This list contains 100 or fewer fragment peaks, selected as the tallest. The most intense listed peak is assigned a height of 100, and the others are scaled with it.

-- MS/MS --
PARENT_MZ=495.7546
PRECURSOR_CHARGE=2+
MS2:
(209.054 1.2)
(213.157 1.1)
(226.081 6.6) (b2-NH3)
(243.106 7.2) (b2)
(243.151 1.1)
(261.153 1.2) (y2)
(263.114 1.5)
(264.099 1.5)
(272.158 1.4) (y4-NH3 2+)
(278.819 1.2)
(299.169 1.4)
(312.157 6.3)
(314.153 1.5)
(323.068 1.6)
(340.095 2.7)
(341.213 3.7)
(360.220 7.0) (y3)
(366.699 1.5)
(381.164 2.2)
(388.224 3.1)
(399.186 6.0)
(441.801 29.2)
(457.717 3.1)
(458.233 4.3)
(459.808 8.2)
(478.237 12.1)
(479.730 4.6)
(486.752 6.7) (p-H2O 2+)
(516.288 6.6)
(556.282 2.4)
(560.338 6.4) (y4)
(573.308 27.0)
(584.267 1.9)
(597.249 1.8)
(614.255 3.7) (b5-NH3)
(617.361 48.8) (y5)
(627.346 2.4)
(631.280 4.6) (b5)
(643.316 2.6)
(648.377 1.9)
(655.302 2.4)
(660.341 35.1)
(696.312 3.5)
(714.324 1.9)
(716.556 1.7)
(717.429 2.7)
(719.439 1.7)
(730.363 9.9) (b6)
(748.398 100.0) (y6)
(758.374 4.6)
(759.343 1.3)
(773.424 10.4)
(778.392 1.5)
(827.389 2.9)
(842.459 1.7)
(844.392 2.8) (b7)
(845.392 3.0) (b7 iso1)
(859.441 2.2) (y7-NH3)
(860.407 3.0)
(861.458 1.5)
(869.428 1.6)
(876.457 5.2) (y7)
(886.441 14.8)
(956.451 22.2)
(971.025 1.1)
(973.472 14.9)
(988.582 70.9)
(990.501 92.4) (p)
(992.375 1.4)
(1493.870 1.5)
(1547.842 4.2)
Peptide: NQMGK[+72.0211]VNK (confidence 75%)
Measured neutral mass: 989.495 Da

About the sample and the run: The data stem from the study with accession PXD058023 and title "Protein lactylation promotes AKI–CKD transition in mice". Taxonomy: Mus musculus. The study asks whether protein lactylation drives the transition from acute kidney injury to chronic kidney disease in mice. Severe and moderate ischemic AKI models (35 or 25 min bilateral renal ischemia) were compared, and the lactylome of kidney tissue was profiled over time after injury. Sample conditions: material: kidney. Proteins were subjected to digestion with trypsin. Tandem mass spectra were obtained on timsTOF Pro. Where isotope peaks gave a fragment's charge, it was converted to its singly charged m/z.